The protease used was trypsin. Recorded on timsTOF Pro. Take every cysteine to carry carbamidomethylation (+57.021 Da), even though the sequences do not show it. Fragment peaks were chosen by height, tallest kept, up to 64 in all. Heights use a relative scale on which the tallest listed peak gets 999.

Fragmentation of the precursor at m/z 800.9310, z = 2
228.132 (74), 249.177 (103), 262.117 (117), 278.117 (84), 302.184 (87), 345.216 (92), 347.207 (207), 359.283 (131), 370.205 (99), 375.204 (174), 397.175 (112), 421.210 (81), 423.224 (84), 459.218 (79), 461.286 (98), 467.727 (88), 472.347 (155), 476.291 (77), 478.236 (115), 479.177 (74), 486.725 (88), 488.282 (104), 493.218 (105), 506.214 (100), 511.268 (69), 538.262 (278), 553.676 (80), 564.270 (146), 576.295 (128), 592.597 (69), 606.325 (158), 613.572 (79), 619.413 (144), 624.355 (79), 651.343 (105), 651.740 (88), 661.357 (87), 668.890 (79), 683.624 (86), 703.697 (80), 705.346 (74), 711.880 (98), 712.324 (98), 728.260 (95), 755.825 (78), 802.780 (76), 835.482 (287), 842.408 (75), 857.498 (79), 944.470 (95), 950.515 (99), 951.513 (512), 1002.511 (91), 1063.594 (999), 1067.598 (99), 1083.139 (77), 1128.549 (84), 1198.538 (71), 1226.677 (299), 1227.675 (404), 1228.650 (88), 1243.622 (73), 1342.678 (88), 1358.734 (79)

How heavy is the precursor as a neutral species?
Take the m/z, subtract 1.00728, multiply what remains by 2, and you get 1599.847 Da.

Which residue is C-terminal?
K, that is, lysine.

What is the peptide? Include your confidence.
FGGIYLDTDFIVLK - near certain

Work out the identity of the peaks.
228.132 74 internal-GGI
249.177 103 ?
262.117 117 b3
278.117 84 ?
302.184 87 ?
345.216 92 ?
347.207 207 a4
359.283 131 ?
370.205 99 ?
375.204 174 b4
397.175 112 ?
421.210 81 ?
423.224 84 ?
459.218 79 ?
461.286 98 ?
467.727 88 ?
472.347 155 y4
476.291 77 ?
478.236 115 ?
479.177 74 internal-DTDF
486.725 88 ?
488.282 104 ?
493.218 105 ?
506.214 100 ?
511.268 69 ?
538.262 278 b5
553.676 80 ?
564.270 146 ?
576.295 128 ?
592.597 69 ?
606.325 158 ?
613.572 79 ?
619.413 144 y5
624.355 79 ?
651.343 105 b6
651.740 88 ?
661.357 87 ?
668.890 79 ?
683.624 86 ?
703.697 80 ?
705.346 74 ?
711.880 98 ?
712.324 98 ?
728.260 95 ?
755.825 78 ?
802.780 76 ?
835.482 287 y7
842.408 75 ?
857.498 79 ?
944.470 95 ?
950.515 99 y8
951.513 512 ?
1002.511 91 ?
1063.594 999 y9
1067.598 99 ?
1083.139 77 ?
1128.549 84 ?
1198.538 71 ?
1226.677 299 y10
1227.675 404 y10 iso1
1228.650 88 ?
1243.622 73 ?
1342.678 88 ?
1358.734 79 ?

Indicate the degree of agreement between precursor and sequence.
The calculated m/z comes out at 800.9347, for an error of -4.6 ppm.

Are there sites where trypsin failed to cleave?
None were missed.

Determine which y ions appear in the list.
y4, y5, y7, y8, y9 and y10.